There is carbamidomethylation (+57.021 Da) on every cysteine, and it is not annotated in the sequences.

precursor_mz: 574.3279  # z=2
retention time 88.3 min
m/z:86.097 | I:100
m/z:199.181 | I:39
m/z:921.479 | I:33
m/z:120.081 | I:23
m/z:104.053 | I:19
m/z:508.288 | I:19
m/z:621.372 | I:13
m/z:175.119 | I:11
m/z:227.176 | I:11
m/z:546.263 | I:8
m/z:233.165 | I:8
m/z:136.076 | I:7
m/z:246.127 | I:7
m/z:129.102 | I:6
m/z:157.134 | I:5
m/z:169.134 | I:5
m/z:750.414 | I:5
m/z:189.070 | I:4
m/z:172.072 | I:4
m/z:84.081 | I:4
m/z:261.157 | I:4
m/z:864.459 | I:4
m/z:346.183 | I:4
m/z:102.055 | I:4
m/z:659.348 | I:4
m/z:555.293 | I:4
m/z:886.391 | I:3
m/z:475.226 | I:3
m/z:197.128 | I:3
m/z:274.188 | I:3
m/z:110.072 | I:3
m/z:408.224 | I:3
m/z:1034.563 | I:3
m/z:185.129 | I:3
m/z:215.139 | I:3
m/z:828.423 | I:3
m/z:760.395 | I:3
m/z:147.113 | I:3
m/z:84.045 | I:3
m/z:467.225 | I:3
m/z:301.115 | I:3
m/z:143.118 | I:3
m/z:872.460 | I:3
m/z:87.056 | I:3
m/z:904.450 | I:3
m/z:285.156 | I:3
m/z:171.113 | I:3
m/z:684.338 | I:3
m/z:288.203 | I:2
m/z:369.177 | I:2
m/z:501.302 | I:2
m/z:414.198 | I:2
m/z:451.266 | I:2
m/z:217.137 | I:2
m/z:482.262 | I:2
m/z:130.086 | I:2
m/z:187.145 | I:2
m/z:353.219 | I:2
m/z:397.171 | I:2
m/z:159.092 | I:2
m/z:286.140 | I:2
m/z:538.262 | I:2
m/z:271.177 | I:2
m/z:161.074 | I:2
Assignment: LLGNELGYLR
Confidence in the match: 99%
Modifications: none
Precursor mass error: +1.3 ppm
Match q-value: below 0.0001
Source protein: Vitellogenin domain-containing protein (apobb.1, A0A8C4GX89)
Position in protein: 752-761
Neutral mass: 1146.641 Da
Peak annotations: 175.119 y1; 288.203 y2; 451.266 y3; 508.288 y4; 621.372 y5; 750.414 y6; 864.459 y7; 921.479 y8; 1034.563 y9; 227.176 b2; 271.177 y2-NH3; 904.450 y8-NH3; 199.181 a2; 143.118 internal LG-CO; 171.113 internal LG; 172.072 internal GN; 285.156 internal LGN; 301.115 internal GNE; 414.198 internal LGNE; 84.045 imm E-H2O; 86.097 imm L/I; 87.056 imm N; 102.055 imm E; 136.076 imm Y

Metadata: The sample comes from Dicentrarchus labrax. Conditions of this sample: material: liver; time: 85 days of feeding. The proteins underwent trypsin digestion. Instrument | Q Exactive.